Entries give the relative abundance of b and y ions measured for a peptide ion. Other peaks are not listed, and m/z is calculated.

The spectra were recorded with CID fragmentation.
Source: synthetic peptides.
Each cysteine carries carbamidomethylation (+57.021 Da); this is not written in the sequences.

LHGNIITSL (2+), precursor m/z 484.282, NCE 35
mass 211.611 | relInt 1 | annotation b4(2+)
mass 219.134 | relInt 41 | annotation y2
mass 251.150 | relInt 2 | annotation b2
mass 268.153 | relInt 1 | annotation b5(2+)
mass 308.172 | relInt 1 | annotation b3
mass 320.182 | relInt 48 | annotation y3
mass 324.695 | relInt 3 | annotation b6(2+)
mass 375.219 | relInt 6 | annotation b7(2+)
mass 418.735 | relInt 17 | annotation b8(2+)
mass 422.215 | relInt 2 | annotation b4
mass 433.266 | relInt 19 | annotation y4
mass 535.299 | relInt 27 | annotation b5
mass 546.350 | relInt 1 | annotation y5
mass 648.383 | relInt 100 | annotation b6
mass 660.393 | relInt 1 | annotation y6
mass 717.414 | relInt 2 | annotation y7
mass 749.430 | relInt 68 | annotation b7
mass 836.462 | relInt 25 | annotation b8
mass 854.473 | relInt 1 | annotation y8

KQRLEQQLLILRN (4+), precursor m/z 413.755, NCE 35
mass 129.084 | relInt 2 | annotation b2(2+)
mass 133.061 | relInt 1 | annotation y1
mass 138.425 | relInt 1 | annotation b3(3+)
mass 145.085 | relInt 1 | annotation y2(2+)
mass 176.120 | relInt 1 | annotation b4(3+)
mass 201.627 | relInt 3 | annotation y3(2+)
mass 207.135 | relInt 1 | annotation b3(2+)
mass 219.134 | relInt 1 | annotation b5(3+)
mass 257.161 | relInt 1 | annotation b2
mass 258.169 | relInt 14 | annotation y4(2+)
mass 261.821 | relInt 1 | annotation b6(3+)
mass 289.162 | relInt 6 | annotation y2
mass 304.507 | relInt 3 | annotation b7(3+)
mass 314.711 | relInt 4 | annotation y5(2+)
mass 328.198 | relInt 2 | annotation b5(2+)
mass 371.253 | relInt 2 | annotation y6(2+)
mass 392.227 | relInt 1 | annotation b6(2+)
mass 402.246 | relInt 49 | annotation y3
mass 413.262 | relInt 1 | annotation b3
mass 435.282 | relInt 1 | annotation y7(2+)
mass 455.286 | relInt 4 | annotation b11(3+)
mass 456.257 | relInt 47 | annotation b7(2+)
mass 465.953 | relInt 1 | annotation y11(3+)
mass 499.311 | relInt 3 | annotation y8(2+)
mass 515.330 | relInt 100 | annotation y4
mass 526.346 | relInt 1 | annotation b4
mass 563.833 | relInt 1 | annotation y9(2+)
mass 569.341 | relInt 76 | annotation b9(2+)
mass 620.375 | relInt 1 | annotation y10(2+)
mass 625.883 | relInt 15 | annotation b10(2+)
mass 628.414 | relInt 14 | annotation y5
mass 655.389 | relInt 1 | annotation b5
mass 682.425 | relInt 1 | annotation b11(2+)
mass 698.425 | relInt 1 | annotation y11(2+)
mass 741.498 | relInt 1 | annotation y6
mass 762.454 | relInt 1 | annotation y12(2+)
mass 783.447 | relInt 1 | annotation b6
mass 869.557 | relInt 1 | annotation y7
mass 911.506 | relInt 1 | annotation b7
mass 1024.590 | relInt 1 | annotation b8

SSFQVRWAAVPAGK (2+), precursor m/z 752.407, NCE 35
mass 275.171 | relInt 2 | annotation y3
mass 307.187 | relInt 1 | annotation y7(2+)
mass 322.140 | relInt 1 | annotation b3
mass 372.224 | relInt 55 | annotation y4
mass 400.227 | relInt 1 | annotation y8(2+)
mass 446.227 | relInt 1 | annotation b7(2+)
mass 450.198 | relInt 1 | annotation b4
mass 471.293 | relInt 5 | annotation y5
mass 478.277 | relInt 1 | annotation y9(2+)
mass 527.811 | relInt 1 | annotation y10(2+)
mass 542.330 | relInt 5 | annotation y6
mass 549.267 | relInt 1 | annotation b5
mass 566.799 | relInt 1 | annotation b10(2+)
mass 613.367 | relInt 2 | annotation y7
mass 615.325 | relInt 3 | annotation b11(2+)
mass 650.844 | relInt 1 | annotation b12(2+)
mass 665.375 | relInt 4 | annotation y12(2+)
mass 679.354 | relInt 2 | annotation b13(2+)
mass 705.368 | relInt 4 | annotation b6
mass 708.891 | relInt 6 | annotation y13(2+)
mass 799.446 | relInt 3 | annotation y8
mass 891.447 | relInt 1 | annotation b7
mass 955.547 | relInt 3 | annotation y9
mass 962.484 | relInt 5 | annotation b8
mass 1033.521 | relInt 8 | annotation b9
mass 1054.616 | relInt 2 | annotation y10
mass 1132.590 | relInt 100 | annotation b10
mass 1182.674 | relInt 1 | annotation y11
mass 1229.643 | relInt 1 | annotation b11
mass 1300.680 | relInt 5 | annotation b12
mass 1329.743 | relInt 1 | annotation y12
mass 1357.701 | relInt 3 | annotation b13

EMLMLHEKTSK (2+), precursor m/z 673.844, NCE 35
mass 234.145 | relInt 11 | annotation y2
mass 261.090 | relInt 17 | annotation b2
mass 335.193 | relInt 24 | annotation y3
mass 365.198 | relInt 2 | annotation y6(2+)
mass 374.174 | relInt 31 | annotation b3
mass 378.183 | relInt 1 | annotation b6(2+)
mass 421.740 | relInt 5 | annotation y7(2+)
mass 463.287 | relInt 35 | annotation y4
mass 487.260 | relInt 38 | annotation y8(2+)
mass 505.215 | relInt 11 | annotation b4
mass 543.802 | relInt 67 | annotation y9(2+)
mass 557.275 | relInt 4 | annotation b9(2+)
mass 592.330 | relInt 48 | annotation y5
mass 600.791 | relInt 28 | annotation b10(2+)
mass 609.323 | relInt 35 | annotation y10(2+)
mass 618.299 | relInt 10 | annotation b5
mass 729.389 | relInt 100 | annotation y6
mass 755.358 | relInt 21 | annotation b6
mass 842.473 | relInt 83 | annotation y7
mass 884.400 | relInt 42 | annotation b7
mass 973.514 | relInt 64 | annotation y8
mass 1012.495 | relInt 26 | annotation b8
mass 1086.598 | relInt 26 | annotation y9
mass 1113.543 | relInt 8 | annotation b9
mass 1200.575 | relInt 28 | annotation b10
mass 1217.638 | relInt 1 | annotation y10

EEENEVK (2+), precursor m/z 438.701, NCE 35
mass 147.113 | relInt 76 | annotation y1
mass 245.137 | relInt 3 | annotation y4(2+)
mass 246.181 | relInt 100 | annotation y2
mass 259.092 | relInt 7 | annotation b2
mass 309.658 | relInt 11 | annotation y5(2+)
mass 374.180 | relInt 3 | annotation y6(2+)
mass 375.224 | relInt 57 | annotation y3
mass 388.135 | relInt 2 | annotation b3
mass 489.267 | relInt 70 | annotation y4
mass 618.309 | relInt 50 | annotation y5
mass 631.221 | relInt 7 | annotation b5
mass 730.289 | relInt 4 | annotation b6
mass 747.352 | relInt 1 | annotation y6

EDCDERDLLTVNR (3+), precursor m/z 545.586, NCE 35
mass 175.119 | relInt 1 | annotation y1
mass 194.619 | relInt 1 | annotation y3(2+)
mass 245.077 | relInt 11 | annotation b2
mass 245.143 | relInt 11 | annotation y4(2+)
mass 289.162 | relInt 10 | annotation y2
mass 301.685 | relInt 10 | annotation y5(2+)
mass 358.227 | relInt 1 | annotation y6(2+)
mass 388.230 | relInt 31 | annotation y3
mass 403.143 | relInt 1 | annotation b6(2+)
mass 405.107 | relInt 1 | annotation b3
mass 415.740 | relInt 1 | annotation y7(2+)
mass 460.656 | relInt 2 | annotation b7(2+)
mass 489.278 | relInt 100 | annotation y4
mass 517.198 | relInt 12 | annotation b8(2+)
mass 520.134 | relInt 4 | annotation b4
mass 558.312 | relInt 10 | annotation y9(2+)
mass 573.740 | relInt 25 | annotation b9(2+)
mass 602.362 | relInt 40 | annotation y5
mass 615.826 | relInt 29 | annotation y10(2+)
mass 624.264 | relInt 7 | annotation b10(2+)
mass 649.177 | relInt 1 | annotation b5
mass 695.841 | relInt 13 | annotation y11(2+)
mass 715.446 | relInt 1 | annotation y6
mass 753.354 | relInt 1 | annotation y12(2+)
mass 805.278 | relInt 1 | annotation b6
mass 830.473 | relInt 1 | annotation y7
mass 920.305 | relInt 1 | annotation b7
mass 1033.389 | relInt 3 | annotation b8
mass 1146.473 | relInt 1 | annotation b9
mass 1230.644 | relInt 1 | annotation y10